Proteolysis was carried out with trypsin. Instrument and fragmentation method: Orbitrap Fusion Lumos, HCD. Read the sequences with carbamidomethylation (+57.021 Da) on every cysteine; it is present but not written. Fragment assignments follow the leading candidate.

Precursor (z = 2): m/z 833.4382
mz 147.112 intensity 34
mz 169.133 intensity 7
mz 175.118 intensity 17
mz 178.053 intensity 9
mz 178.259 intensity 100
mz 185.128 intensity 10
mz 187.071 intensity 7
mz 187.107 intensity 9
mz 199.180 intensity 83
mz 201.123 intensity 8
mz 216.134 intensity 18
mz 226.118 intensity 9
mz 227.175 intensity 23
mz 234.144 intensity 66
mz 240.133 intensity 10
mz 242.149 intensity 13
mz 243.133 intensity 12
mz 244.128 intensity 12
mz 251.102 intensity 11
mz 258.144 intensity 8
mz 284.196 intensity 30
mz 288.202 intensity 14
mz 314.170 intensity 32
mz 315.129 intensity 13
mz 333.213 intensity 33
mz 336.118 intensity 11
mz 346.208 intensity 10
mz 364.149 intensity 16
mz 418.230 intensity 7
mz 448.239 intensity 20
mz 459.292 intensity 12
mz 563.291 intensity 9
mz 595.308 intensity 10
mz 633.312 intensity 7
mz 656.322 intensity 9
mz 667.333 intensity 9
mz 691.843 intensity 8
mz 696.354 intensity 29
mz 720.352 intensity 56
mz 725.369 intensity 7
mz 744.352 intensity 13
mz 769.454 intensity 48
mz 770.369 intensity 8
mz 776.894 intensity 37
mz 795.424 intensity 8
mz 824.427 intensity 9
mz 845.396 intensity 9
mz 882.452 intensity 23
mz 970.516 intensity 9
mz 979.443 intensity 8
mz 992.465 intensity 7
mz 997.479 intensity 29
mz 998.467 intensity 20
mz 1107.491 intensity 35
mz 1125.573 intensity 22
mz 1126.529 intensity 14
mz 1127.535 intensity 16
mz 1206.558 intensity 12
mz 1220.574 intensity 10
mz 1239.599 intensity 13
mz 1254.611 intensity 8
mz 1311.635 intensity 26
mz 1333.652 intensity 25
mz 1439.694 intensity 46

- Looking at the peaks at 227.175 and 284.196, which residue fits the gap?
  A residue mass of 57.021, that of glycine (G), matches the observed gap of 57.021.

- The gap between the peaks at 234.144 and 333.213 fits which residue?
  Peak-to-peak difference 99.069; matches valine (V), residue mass 99.068.

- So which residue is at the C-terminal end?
  Lysine, symbol K.

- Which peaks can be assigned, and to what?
  147.112 -> y1 +K; 234.144 -> y2 +S; 333.213 -> y3 +V; 448.239 -> y4 +D; 595.308 -> y5 +F; 696.354 -> y6 +T; 795.424 -> y7 +V; 882.452 -> y8 +S; 997.479 -> y9 +D; 1125.573 -> y10 +K; 563.291 -> y10^2; 1254.611 -> y11 +E; 1311.635 -> y12 +G; 656.322 -> y12^2; 691.843 -> y13^2 +A; 1439.694 -> y14 +G; 720.352 -> y14^2; 776.894 -> y15^2 +I; 227.175 -> b2 +II; 284.196 -> b3 +G; 970.516 -> b10; 1333.652 -> b13 +TFD; 667.333 -> b13^2; 216.134 -> y2-H2O; 199.180 -> a2; 824.427 -> precursor-H2O^2; 187.071 -> internal GE; 187.107 -> internal SV; 201.123 -> internal VT; 240.133 -> internal EK-H2O; 242.149 -> internal IGA; 244.128 -> internal KD; 258.144 -> internal EK; 315.129 -> internal GAGE; 364.149 -> internal TFD

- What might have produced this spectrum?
  1. IIGAGEKDSVTFDVSK	0.99
Likely interfering peptide: LEAILQASDGHNLER/2 at m/z 833.43, with 175.118 -> y1; 243.133 -> b2; 314.170 -> b3; 725.369 -> y6; 998.467 -> y9; 1239.599 -> y11